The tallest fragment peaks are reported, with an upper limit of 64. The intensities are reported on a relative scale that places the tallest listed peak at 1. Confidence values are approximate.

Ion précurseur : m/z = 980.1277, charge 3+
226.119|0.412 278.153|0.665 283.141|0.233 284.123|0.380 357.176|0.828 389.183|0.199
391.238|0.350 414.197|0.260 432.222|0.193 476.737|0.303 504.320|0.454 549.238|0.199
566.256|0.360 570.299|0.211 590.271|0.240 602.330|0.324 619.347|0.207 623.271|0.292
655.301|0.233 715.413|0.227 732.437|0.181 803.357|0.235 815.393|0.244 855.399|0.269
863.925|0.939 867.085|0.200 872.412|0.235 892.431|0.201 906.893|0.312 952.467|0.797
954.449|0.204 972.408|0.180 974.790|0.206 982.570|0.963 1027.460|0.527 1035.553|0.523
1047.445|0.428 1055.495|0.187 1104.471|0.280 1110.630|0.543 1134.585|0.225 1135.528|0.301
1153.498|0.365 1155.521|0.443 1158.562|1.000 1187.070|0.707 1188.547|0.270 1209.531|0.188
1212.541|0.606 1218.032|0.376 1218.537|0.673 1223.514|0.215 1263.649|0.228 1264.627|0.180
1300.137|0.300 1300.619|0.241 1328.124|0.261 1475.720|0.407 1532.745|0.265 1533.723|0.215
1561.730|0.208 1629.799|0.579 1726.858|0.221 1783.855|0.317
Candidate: GPEGPQGPP(ox)GHQGPPGPDEC(cam)EILDIIMK, probability 70% / something unlisted, probability 30%
Observed mass: 2937.361 Da
Explained peaks:
226.119|0.412(internal-PQ) 278.153|0.665(y_2) 283.141|0.233(internal-GPQ) 284.123|0.380(b_3) 357.176|0.828(none) 389.183|0.199(none)
391.238|0.350(y_3) 414.197|0.260(none) 432.222|0.193(none) 476.737|0.303(none) 504.320|0.454(y_4) 549.238|0.199(b_6-NH3)
566.256|0.360(b_6) 570.299|0.211(none) 590.271|0.240(internal-PP(ox)GHQG) 602.330|0.324(y_5-NH3) 619.347|0.207(y_5) 623.271|0.292(b_7)
655.301|0.233(b_14 2+) 715.413|0.227(y_6-NH3) 732.437|0.181(y_6) 803.357|0.235(none) 815.393|0.244(y_14 2+) 855.399|0.269(y_15-NH3 2+)
863.925|0.939(y_15 2+) 867.085|0.200(none) 872.412|0.235(none) 892.431|0.201(y_16 2+) 906.893|0.312(none) 952.467|0.797(none)
954.449|0.204(none) 972.408|0.180(none) 974.790|0.206(none) 982.570|0.963(none) 1027.460|0.527(b_11) 1035.553|0.523(none)
1047.445|0.428(b_21 2+) 1055.495|0.187(none) 1104.471|0.280(none) 1110.630|0.543(none) 1134.585|0.225(y_9) 1135.528|0.301(none)
1153.498|0.365(none) 1155.521|0.443(b_12) 1158.562|1.000(y_21 2+) 1187.070|0.707(y_22 2+) 1188.547|0.270(none) 1209.531|0.188(b_24-NH3 2+)
1212.541|0.606(b_13) 1218.032|0.376(b_24 2+) 1218.537|0.673(b_24 2+ isotope) 1223.514|0.215(none) 1263.649|0.228(y_10) 1264.627|0.180(none)
1300.137|0.300(none) 1300.619|0.241(none) 1328.124|0.261(y_25 2+) 1475.720|0.407(y_12) 1532.745|0.265(y_13) 1533.723|0.215(none)
1561.730|0.208(none) 1629.799|0.579(y_14) 1726.858|0.221(y_15) 1783.855|0.317(y_16)

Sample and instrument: The sample was prepared from Homo sapiens. The sample: material: dermis (de-epithelialized skin); extract: 4 M guanidine hydrochloride (integral ECM fraction). Cleavage enzyme: trypsin. Spectra from Q Exactive.